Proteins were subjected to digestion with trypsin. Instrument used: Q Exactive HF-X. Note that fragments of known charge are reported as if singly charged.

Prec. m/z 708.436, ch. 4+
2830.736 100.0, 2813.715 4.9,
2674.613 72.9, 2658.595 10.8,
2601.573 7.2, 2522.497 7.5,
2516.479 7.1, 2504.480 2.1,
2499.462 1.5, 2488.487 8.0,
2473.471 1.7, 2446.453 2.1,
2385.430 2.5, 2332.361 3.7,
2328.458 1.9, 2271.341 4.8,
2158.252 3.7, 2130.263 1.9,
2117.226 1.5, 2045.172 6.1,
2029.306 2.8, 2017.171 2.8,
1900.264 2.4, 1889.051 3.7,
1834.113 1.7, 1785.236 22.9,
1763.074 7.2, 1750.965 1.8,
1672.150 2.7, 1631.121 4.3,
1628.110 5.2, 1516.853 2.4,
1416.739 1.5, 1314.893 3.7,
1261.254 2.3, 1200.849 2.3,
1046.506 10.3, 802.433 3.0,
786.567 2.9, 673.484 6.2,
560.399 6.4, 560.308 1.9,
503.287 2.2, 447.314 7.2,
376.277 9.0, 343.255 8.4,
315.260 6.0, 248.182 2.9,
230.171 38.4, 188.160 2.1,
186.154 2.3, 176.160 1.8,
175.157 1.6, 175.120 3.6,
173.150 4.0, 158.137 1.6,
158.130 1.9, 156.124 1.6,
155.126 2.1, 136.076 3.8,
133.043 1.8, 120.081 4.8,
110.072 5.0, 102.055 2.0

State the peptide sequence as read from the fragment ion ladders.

Precursor m/z 708.436, charge 4+, neutral mass 2829.715 Da.

Reading from the C-terminal end, the y series starts at water plus a proton (19.018):
y1 376.277: +357.259 = K(+229.16)
y2 447.314: +71.037 = A
y3 560.399: +113.085 = L/I
y4 673.484: +113.085 = L/I
y5 786.567: +113.083 = L/I
y7 1200.849: +414.282 = a gap (could be G + K(+229.16), in either order)
y8 1314.893: +114.044 = N
y9 1672.150: +357.257 = K(+229.16)
y10 1785.236: +113.086 = L/I
y11 1900.264: +115.028 = D
y12 2029.306: +129.042 = E
y? 2328.458: +299.152 = a gap (could be L/I + W, in either order)
y? 2488.487: +160.029 = C(+57.02)
Whole peptide (MH+) minus the last y ion: 342.24 = L/I with the terminal +229.16

b ladder (N-terminus first), start = proton (1.007):
b1 343.255: +342.248 = L/I with the terminal +229.16
b2 503.287: +160.032 = C(+57.02)
b3 560.308: +57.021 = G
b5 802.433: +242.125 = a gap (could be E + L/I, in either order)
b7 1046.506: +244.073 = a gap (could be D + E, or M(+15.99) + P, in either order)
b9 1516.853: +470.347 = a gap (could be K(+229.16) + L/I, in either order)
b? 2045.172: +528.319 = a gap of unknown composition
b? 2158.252: +113.080 = L/I
b? 2271.341: +113.089 = L/I
Beyond the last b ion, up to the whole peptide (MH+, less water): 541.37 = a gap of unknown composition

Partial sequence: [TMT6plex]-LC[Carbamidomethyl]G<242.125>EDLK[TMT6plex]N<414.282>LLLAK[TMT6plex]. Leu and Ile weigh the same, so both are written L.

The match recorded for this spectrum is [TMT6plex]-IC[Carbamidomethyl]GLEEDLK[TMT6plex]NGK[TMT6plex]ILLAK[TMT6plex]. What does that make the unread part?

LE accounts for the 242.125 gap (calc. 242.127).
GK[TMT6plex] accounts for the 414.282 gap (calc. 414.279).
Peptide mass: 2829.717 Da (calculated).

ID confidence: very strong, 99%
Identified fragments: 102.055 (immonium E), 133.043 (immonium C(cam)), 230.171 (tag ion), 315.260 (a1), 343.255 (b1), 376.277 (y1), 447.314 (y2), 503.287 (b2), 560.308 (b3), 560.399 (y3), 673.484 (y4), 786.567 (y5), 802.433 (b5), 1046.506 (b7), 1200.849 (y7), 1314.893 (y8), 1516.853 (b9), 1672.150 (y9), 1785.236 (y10), 1900.264 (y11), 2017.171 (a12), 2029.306 (y12), 2045.172 (b12), 2130.263 (a13), 2158.252 (b13), 2271.341 (b14), 2328.458 (y15), 2488.487 (y16), 2830.736 (precursor)